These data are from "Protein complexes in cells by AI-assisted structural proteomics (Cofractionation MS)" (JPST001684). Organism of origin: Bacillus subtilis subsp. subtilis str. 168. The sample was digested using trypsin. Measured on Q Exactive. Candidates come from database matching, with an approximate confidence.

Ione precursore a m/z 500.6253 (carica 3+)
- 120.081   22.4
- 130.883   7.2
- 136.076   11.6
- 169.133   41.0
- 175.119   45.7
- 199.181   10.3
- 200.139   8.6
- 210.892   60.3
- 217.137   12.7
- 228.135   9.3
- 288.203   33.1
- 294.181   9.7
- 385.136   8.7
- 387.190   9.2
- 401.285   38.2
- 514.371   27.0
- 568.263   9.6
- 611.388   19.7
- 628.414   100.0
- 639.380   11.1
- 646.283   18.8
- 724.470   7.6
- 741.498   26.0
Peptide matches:
1) LMQSGEIINLILR (prob. 0.60)
2) LMQSGEIINLIIR (prob. 0.40)
Identified fragments (top candidate): 175.119 is y1; 288.203 is y2; 401.285 is y3; 514.371 is y4; 628.414 is y5; 741.498 is y6; 646.283 is b6; 611.388 is y5-17; 724.470 is y6-17; 217.137 is a2; 200.139 is int. IN-28; 228.135 is int. IN; 387.190 is int. SGEI